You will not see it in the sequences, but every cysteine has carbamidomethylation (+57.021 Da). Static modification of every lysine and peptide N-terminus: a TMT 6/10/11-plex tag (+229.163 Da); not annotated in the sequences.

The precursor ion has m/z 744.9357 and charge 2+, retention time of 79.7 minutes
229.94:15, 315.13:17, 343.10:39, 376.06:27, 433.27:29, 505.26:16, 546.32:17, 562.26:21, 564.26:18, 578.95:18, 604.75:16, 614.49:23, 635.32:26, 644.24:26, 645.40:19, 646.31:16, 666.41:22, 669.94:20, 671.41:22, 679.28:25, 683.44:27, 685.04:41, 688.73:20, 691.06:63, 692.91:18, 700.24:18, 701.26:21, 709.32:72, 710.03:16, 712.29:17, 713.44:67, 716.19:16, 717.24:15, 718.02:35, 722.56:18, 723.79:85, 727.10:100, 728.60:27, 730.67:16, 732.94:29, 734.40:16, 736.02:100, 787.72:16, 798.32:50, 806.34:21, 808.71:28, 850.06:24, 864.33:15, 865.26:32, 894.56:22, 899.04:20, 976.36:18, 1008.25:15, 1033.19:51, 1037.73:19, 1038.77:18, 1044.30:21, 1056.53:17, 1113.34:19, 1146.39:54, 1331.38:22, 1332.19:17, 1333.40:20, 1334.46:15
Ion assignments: 376.06 is y1 +K; 433.27 is y2 +G; 562.26 is y3 +E; 691.06 is y4 +E; 806.34 is y5 +D; 976.36 is y7 +GL; 1033.19 is y8 +G; 1146.39 is y9 +I; 343.10 is b1 +I; 683.44 is b5; 798.32 is b6 +D; 1056.53 is b8 +EE; 1113.34 is b9 +G; 315.13 is a1; 736.02 is p-H2O++
Matches:
  IIGGLDEEGK | 0.99
Elemental formula: C60[13C]8H115N13[15N]2O21 | Explained intensity: 31% | Backbone bonds with an ion: 8 of 9 | Protein match: Proteasome subunit beta type-1 (Psmb1, O09061) | Position in protein: 136-145 | Species: Mus musculus | Cleavage: one end was not made by the enzyme

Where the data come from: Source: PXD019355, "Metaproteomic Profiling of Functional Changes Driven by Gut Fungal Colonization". Biological source: Mus musculus. Experimental condition: material: jejunal tissue. The proteins had been digested by trypsin. Instrument: Orbitrap Fusion Lumos; fragmentation: CID. MS2 resolution: low (0.5 m/z tolerance).